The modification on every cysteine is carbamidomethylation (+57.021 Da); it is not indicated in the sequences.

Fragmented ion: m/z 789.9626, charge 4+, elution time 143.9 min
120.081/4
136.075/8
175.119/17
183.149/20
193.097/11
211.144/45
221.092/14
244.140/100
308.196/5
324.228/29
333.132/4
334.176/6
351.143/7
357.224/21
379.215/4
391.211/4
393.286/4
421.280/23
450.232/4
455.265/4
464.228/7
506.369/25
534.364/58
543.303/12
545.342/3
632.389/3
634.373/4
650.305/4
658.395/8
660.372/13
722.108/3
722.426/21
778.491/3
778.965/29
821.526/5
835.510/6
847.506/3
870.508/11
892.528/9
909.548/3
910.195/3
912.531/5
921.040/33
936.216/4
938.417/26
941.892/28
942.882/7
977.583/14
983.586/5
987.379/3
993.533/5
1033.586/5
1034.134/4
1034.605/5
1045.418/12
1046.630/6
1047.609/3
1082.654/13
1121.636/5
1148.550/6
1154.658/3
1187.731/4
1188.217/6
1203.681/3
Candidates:
1. GYLPPGPTPLPLLGNLLQLRPGALYSGLLR (prob. 99%)
PTMs: none | Formula: C149H242N38O37 | Mass error: -0.3 ppm | Backbone bonds with an ion: 15 of 29 | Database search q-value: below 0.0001 | Protein match: Cytochrome P450 2S1 (Cyp2s1, Q9DBX6) | Location: 31-60 | Organism: Mus musculus | Observed mass: 3155.821 Da | Stretches of unproven order: G1-Y2, P5-T8, P9-L10, G14-N15, L19-G22, A23-Y25, S26-L29
Annotated peaks: Imm-Y (136.075), y1 (175.119), a2 (193.097), b2 (221.092), int. LPP (308.196), int. LPL (324.228), b3 (334.176), int. PLPL (421.280), int. PPGPT (450.232), int. PLPLL (534.364), y5 (545.342), y12²⁺ (658.395), y20³⁺ (722.108), y13²⁺ (722.426), y14²⁺ (778.965), y15²⁺ (835.510), y8 (892.528), y26³⁺ (909.548), y17-NH3²⁺ (912.531), y17²⁺ (921.040), y27³⁺ (941.892), y18²⁺ (977.583), b10 (993.533), y19²⁺ (1034.134), b20-NH3²⁺ (1047.609), y20²⁺ (1082.654), y22²⁺ (1187.731), b12 (1203.681)

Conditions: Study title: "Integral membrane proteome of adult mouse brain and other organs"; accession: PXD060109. Sampled organism(s): Mus musculus. The proteins had been digested by trypsin.